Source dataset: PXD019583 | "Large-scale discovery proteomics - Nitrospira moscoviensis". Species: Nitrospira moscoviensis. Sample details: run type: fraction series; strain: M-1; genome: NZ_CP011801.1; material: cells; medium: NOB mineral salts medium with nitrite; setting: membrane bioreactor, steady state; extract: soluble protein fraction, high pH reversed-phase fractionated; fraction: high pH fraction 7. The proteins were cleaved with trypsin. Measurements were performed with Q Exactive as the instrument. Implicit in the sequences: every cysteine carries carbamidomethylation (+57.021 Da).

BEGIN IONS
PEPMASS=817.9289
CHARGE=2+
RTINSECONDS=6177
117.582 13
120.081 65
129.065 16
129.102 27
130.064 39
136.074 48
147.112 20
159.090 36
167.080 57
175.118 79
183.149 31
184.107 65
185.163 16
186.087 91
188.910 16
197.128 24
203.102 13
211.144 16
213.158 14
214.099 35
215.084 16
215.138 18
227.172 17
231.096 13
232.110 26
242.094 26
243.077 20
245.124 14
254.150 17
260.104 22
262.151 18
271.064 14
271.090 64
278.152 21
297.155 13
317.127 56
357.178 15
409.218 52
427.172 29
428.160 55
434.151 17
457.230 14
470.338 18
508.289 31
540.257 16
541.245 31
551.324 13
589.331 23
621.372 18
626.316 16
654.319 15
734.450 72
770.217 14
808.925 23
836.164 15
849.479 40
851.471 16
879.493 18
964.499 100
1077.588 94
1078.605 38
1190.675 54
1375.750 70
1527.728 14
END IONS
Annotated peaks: y1 +R (175.12), y2 +S (262.15), y3 +F (409.22), y4 +V (508.29), y5 +L (621.37), y6 +L (734.45), y7 +D (849.48), y8 +D (964.50), y9 +I (1077.59), y10 +L (1190.68), y12 +GQ (1375.75), b2 +QM (260.10), b3 +G (317.13), y2-NH3 (245.12), b2-H2O (242.09), b2-NH3 (243.08), b4-H2O (427.17), b4-NH3 (428.16), b5-H2O (540.26), b5-NH3 (541.25), b6-NH3 (654.32), a2 (232.11), prec-H2O^2+ (808.93), internal-LV-CO (185.16), internal-GQ (186.09), internal-LV (213.16), internal-LI (227.17), internal-LIDD (457.23), immonium F (120.08)
Best match: QMGQLIDDLLVFSR (confident)
PTMs: none
Molecular formula: C72H119N19O22S
Theoretical neutral mass: 1633.8498 Da
Precursor mass error: -4.0 ppm
Explained intensity: 58%
Order not shown by the fragments: Q1-M2